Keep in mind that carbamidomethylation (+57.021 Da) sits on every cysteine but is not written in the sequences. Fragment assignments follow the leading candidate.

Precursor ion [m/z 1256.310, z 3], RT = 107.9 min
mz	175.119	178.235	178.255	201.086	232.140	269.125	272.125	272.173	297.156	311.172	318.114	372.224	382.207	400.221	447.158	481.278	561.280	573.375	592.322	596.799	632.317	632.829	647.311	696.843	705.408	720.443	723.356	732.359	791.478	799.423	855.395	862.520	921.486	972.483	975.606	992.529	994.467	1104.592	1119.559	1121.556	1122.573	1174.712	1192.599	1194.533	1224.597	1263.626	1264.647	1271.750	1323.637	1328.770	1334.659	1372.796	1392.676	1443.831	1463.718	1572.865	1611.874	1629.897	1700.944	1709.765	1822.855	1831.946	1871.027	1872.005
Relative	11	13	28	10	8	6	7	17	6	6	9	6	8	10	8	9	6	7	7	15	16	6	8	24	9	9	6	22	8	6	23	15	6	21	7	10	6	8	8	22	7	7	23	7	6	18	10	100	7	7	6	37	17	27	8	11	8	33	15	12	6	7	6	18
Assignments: 175.119 [y_1 +R] | 573.375 [y_5] | 720.443 [y_6 +F] | 791.478 [y_7 +A] | 862.520 [y_8 +A] | 975.606 [y_9 +I] | 1174.712 [y_11 +AQ] | 1271.750 [y_12 +P] | 1372.796 [y_13 +T] | 1443.831 [y_14 +A] | 1572.865 [y_15 +E] | 1629.897 [y_16 +G] | 1700.944 [y_17 +A] | 1831.946 [y_18 +M] | 592.322 [b_6] | 705.408 [b_7 +L] | 921.486 [b_9 +SE] | 992.529 [b_10 +A] | 1121.556 [b_11 +E] | 561.280 [b_11 2+] | 1192.599 [b_12 +A] | 596.799 [b_12 2+] | 1263.626 [b_13 +A] | 632.317 [b_13 2+] | 1392.676 [b_14 +E] | 696.843 [b_14 2+] | 1463.718 [b_15 +A] | 732.359 [b_15 2+] | 1709.765 [b_17 +MD] | 855.395 [b_17 2+] | 1822.855 [b_18 +I] | 1611.874 [y_16-H2O] | 723.356 [b_15-H2O 2+] | 1323.637 [b_27-H2O 2+] | 201.086 [EA internal] | 272.125 [AEA internal] | 297.156 [PAQ internal] | 318.114 [AMD internal] | 447.158 [EAMD internal] | 481.278 [PAQIA internal]
Rank 1: VVAGQHLSEAEAAEAMDIIMAGEATPAQIAAFLTALR (confidence 0.99)
Modifications: none; Theoretical neutral mass: 3765.9070 Da; Cleavages seen: 25 of 36; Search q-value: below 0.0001

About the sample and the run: The material is from Moorella thermoacetica ATCC 39073. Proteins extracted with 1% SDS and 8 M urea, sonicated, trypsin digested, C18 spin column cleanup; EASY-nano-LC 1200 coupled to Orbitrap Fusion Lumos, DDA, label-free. Sample conditions: strain: ATCC 39073. Peptides were generated by digestion with trypsin. MS/MS on Orbitrap Fusion Lumos, fragmentation by HCD.